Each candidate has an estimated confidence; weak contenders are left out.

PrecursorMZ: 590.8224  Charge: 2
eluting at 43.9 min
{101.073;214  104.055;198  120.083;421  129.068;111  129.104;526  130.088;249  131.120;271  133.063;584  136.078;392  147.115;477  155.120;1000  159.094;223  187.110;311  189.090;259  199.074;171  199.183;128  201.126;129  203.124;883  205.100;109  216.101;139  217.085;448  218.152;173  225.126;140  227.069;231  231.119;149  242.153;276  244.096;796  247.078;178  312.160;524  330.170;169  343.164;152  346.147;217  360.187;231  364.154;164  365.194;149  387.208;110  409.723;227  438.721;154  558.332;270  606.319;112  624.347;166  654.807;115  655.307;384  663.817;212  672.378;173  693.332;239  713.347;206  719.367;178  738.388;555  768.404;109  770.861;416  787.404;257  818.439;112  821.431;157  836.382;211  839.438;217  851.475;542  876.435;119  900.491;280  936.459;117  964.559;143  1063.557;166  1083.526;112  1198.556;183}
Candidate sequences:
1. DTILNTYNVK: 99%
Modified residues: none | Theoretical neutral mass: 1179.6136 Da | Matched intensity: 27% | Bonds covered: 5 of 9 | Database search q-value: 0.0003 | Protein match: Cys-tRNA(Pro)/Cys-tRNA(Cys) deacylase (C122C_1578, A0A9Q3SVC5) | Residues: 38-47 | Measured neutral mass: 1179.630 Da | Order taken from the database: D1-T2, T6-V9
Peaks accounted for:
{101.073;214[?]  104.055;198[?]  120.083;421[?]  129.068;111[?]  129.104;526[y1-18]  130.088;249[y1-17]  131.120;271[?]  133.063;584[?]  136.078;392[imm(Y)]  147.115;477[y1]  155.120;1000[?]  159.094;223[?]  187.110;311[?]  189.090;259[a2]  199.074;171[b2-18]  199.183;128[?]  201.126;129[?]  203.124;883[?]  205.100;109[?]  216.101;139[?]  217.085;448[b2]  218.152;173[?]  225.126;140[?]  227.069;231[?]  231.119;149[?]  242.153;276[?]  244.096;796[?]  247.078;178[?]  312.160;524[b3-18]  330.170;169[b3]  343.164;152[?]  346.147;217[?]  360.187;231[?]  364.154;164[?]  365.194;149[?]  387.208;110[?]  409.723;227[?]  438.721;154[?]  558.332;270[?]  606.319;112[?]  624.347;166[y5]  654.807;115[?]  655.307;384[?]  663.817;212[?]  672.378;173[?]  693.332;239[?]  713.347;206[?]  719.367;178[?]  738.388;555[y6]  768.404;109[?]  770.861;416[?]  787.404;257[?]  818.439;112[?]  821.431;157[?]  836.382;211[?]  839.438;217[?]  851.475;542[y7]  876.435;119[?]  900.491;280[?]  936.459;117[?]  964.559;143[y8]  1063.557;166[?]  1083.526;112[?]  1198.556;183[?]}
Probably co-isolated: DQVTDFYLDNPGEKK (3+, m/z 590.29): 244.096 b2 | 343.164 b3 | 558.332 y5 | 672.378 y6 | 787.404 y7 | 900.491 y8 | 1063.557 y9

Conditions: The sample: material: bacterial cells; medium: meat simulation medium; time: exponential growth phase. Peptides were produced with trypsin as the protease. Acquisition details: instrument Q Exactive HF-X, fragmentation HCD.